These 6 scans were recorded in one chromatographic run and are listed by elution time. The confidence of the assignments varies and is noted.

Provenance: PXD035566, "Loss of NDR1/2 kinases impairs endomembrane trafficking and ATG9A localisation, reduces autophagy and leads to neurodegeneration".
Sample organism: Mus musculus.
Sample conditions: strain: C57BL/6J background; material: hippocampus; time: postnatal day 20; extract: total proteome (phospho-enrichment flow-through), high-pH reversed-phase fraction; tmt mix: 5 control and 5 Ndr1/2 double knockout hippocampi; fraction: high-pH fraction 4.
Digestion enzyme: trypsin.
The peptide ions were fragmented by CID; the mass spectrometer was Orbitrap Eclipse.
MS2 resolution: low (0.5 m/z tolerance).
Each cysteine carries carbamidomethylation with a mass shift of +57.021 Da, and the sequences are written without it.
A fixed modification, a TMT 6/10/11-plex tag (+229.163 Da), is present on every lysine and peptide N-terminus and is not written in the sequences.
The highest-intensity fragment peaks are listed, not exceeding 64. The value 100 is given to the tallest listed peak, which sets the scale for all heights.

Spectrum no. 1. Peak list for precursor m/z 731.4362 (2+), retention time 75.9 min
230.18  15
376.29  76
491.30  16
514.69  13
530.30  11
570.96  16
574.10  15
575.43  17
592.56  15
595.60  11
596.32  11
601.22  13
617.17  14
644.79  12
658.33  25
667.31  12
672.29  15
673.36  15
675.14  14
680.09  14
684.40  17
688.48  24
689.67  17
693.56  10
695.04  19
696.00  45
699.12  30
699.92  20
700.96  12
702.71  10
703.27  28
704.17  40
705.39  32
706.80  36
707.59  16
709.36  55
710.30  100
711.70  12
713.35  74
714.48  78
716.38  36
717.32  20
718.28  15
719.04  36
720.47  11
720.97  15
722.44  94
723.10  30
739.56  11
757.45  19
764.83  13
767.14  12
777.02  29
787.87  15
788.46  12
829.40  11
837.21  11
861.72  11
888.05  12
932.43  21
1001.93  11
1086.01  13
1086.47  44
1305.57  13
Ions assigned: 376.29 [y1 +K], 491.30 [y2 +N[Deamidated]], 932.43 [y7], 530.30 [b3 +NSV], 601.22 [b4 +A], 658.33 [b5 +G], 757.45 [b6 +V], 1086.47 [b9 +LTN[Deamidated]], 722.44 [precursor-H2O^2+]
Suggested sequence: NSVAGVLTN[Deamidated]K
Estimated probability: 99%
Chemical formula: C58[13C]8H114N14[15N]2O20 | Bonds covered: 6 of 9 | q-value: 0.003 | Precursor neutral mass: 1460.858 Da

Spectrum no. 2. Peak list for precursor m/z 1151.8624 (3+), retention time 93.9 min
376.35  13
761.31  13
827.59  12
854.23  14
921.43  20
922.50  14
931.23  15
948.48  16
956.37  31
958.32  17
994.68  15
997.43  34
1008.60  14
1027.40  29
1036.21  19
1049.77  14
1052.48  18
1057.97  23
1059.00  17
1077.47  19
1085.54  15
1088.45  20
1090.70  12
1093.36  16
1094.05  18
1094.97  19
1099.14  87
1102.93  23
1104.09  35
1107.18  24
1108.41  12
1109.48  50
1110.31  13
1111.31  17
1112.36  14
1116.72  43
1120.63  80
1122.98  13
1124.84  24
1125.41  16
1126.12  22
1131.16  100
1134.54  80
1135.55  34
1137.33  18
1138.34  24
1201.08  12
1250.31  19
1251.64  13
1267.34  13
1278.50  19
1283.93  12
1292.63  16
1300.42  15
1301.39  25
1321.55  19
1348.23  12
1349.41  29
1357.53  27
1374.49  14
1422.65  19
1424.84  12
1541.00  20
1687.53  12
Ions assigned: -
Suggested sequence: no reliable match
Precursor neutral mass: 3452.565 Da

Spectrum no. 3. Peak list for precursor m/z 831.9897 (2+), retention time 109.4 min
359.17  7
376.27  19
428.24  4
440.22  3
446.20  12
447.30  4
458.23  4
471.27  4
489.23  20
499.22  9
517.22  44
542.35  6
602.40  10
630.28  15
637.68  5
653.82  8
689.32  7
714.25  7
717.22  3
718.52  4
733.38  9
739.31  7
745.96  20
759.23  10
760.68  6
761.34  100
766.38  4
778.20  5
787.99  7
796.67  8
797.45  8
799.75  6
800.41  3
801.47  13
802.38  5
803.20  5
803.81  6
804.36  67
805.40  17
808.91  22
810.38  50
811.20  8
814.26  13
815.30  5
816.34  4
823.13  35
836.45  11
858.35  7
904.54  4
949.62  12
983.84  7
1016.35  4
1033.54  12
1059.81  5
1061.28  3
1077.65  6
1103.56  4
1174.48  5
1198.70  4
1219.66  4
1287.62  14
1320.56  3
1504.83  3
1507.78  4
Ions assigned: 376.27 [y1 +K], 718.52 [y5], 805.40 [y6 +S], 904.54 [y7 +V], 1033.54 [y8 +E], 517.22 [y8^2+], 1219.66 [y10 +AD], 630.28 [b4], 759.23 [b5 +E], 858.35 [b6 +V], 1103.56 [b9 +SAS], 1287.62 [b11 +LA], 359.17 [y1-NH3], 542.35 [y3-H2O], 1198.70 [b10-H2O], 602.40 [a4], 823.13 [precursor-H2O^2+]
Suggested sequence: TLADEVSASLAK
Estimated probability: 99%
Chemical formula: C67[13C]8H129N15[15N]2O24 | Bonds covered: 7 of 11 | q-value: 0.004 | Precursor neutral mass: 1661.965 Da | Specificity: one end was not made by the enzyme

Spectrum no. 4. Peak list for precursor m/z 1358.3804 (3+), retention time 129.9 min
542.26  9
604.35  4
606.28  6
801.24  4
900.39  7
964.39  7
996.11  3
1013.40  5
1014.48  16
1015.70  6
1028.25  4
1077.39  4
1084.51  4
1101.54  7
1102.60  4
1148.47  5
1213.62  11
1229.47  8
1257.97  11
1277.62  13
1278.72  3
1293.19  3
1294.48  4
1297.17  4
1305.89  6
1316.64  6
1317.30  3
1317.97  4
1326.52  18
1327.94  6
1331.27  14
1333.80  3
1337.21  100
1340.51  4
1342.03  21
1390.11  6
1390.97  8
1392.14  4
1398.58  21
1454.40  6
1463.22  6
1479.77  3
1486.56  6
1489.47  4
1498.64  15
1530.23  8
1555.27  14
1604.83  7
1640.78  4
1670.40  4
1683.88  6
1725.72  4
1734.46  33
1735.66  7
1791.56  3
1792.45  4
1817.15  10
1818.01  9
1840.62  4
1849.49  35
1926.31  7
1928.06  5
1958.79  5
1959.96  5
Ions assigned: 604.35 [y3 +LDK], 1014.48 [y7], 1101.54 [y8 +S], 1316.64 [y10 +SQ], 1479.77 [y11 +Y], 1257.97 [y21^2+], 1342.03 [y23^2+ +PA], 1398.58 [y24^2+ +I], 1463.22 [y25^2+ +E], 1498.64 [y26^2+ +A], 1555.27 [y27^2+ +L], 1604.83 [y28^2+ +V], 1683.88 [y30^2+ +SA], 1734.46 [y31^2+ +T], 606.28 [b3 +NM[Oxidation]D], 964.39 [b7], 1077.39 [b8 +L], 1148.47 [b9 +A], 1277.62 [b10 +E], 1028.25 [b18^2+], 1530.23 [b27^2+], 1849.49 [b33^2+], 900.39 [y6-NH3], 1084.51 [y8-NH3], 1102.60 [y8 isotope], 1278.72 [b10 isotope]
Suggested sequence: NM[Oxidation]DTSAVLAEIPAGPGREPVQ[Deamidated]TLYSQSPALELDK
Estimated probability: 40%
Not ruled out: NM[Oxidation]DTSAVLAEIPAGPGREPVQTLYSQ[Deamidated]SPALELDK (35%); NM[Oxidation]DTSAVLAEIPAGPGREPVQTLYSQSPALELDK via the M+1 peak (15%)
A deamidated peptide is hard to tell from a heavier isotope of the unmodified one.
Precursor neutral mass: 4072.119 Da

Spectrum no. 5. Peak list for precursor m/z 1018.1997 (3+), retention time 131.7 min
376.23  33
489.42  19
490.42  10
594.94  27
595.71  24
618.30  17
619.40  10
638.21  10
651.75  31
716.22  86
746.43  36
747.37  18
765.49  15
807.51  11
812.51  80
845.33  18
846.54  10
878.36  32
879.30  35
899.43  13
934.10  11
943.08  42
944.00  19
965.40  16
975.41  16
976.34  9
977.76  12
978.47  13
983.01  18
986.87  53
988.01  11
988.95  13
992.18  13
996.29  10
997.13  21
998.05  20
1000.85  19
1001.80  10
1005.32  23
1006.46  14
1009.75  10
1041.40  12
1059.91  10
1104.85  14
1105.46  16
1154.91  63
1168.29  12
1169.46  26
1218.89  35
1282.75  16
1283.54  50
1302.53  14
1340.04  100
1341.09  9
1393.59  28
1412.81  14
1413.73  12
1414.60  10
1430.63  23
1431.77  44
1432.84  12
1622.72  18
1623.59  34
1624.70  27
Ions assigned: 376.23 [y1 +K], 489.42 [y2 +L], 618.30 [y3 +Q[Deamidated]], 746.43 [y4 +Q], 845.33 [y5 +V], 1005.32 [y6 +C], 1622.72 [y11], 765.49 [b5], 1041.40 [b7 +IY], 594.94 [b8^2+ +M[Oxidation]], 651.75 [b9^2+ +I], 1430.63 [b10 +E], 716.22 [b10^2+], 943.08 [b14^2+], 1104.85 [b16^2+ +YC], 1282.75 [b19^2+ +VQQ[Deamidated]], 1283.54 [b9-H2O], 934.10 [b14-H2O^2+], 878.36 [b6 or b13^2+]
Suggested sequence: HGLEVIYM[Oxidation]IEPIDEYCVQQ[Deamidated]LK
Estimated probability: 65%
Not ruled out: HGLEVIYM[Oxidation]IEPIDEYCVQ[Deamidated]QLK (30%)
The site of the modification is ambiguous.
Precursor neutral mass: 3051.577 Da

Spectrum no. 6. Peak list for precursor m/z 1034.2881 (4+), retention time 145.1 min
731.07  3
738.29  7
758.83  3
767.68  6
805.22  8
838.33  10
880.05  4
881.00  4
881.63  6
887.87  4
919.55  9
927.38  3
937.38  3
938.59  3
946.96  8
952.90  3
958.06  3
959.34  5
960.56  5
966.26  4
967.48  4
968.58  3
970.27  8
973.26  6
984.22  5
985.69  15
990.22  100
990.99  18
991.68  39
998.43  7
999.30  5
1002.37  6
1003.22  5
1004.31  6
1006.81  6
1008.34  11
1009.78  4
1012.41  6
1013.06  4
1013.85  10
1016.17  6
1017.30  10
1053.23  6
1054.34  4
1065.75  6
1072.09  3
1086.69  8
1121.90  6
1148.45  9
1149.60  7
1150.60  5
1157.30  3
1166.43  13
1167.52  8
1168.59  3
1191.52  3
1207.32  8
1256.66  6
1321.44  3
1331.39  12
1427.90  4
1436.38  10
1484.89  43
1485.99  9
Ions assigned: 990.22 [y25^3+], 738.29 [b4], 966.26 [b6 +ID], 1166.43 [b8 +SI], 946.96 [b15^2+], 1008.34 [y7 or y16^2+], 1167.52 [b8 isotope]
Suggested sequence: DYTEIDSIPPLPLHALLAADQDTSYRISEDSTK via the M+1 peak
Estimated probability: 85%
Chemical formula: C177[13C]8H292N42[15N]2O62 | Bonds covered: 4 of 32 | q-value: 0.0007 | Precursor neutral mass: 4133.123 Da (M+1 peak)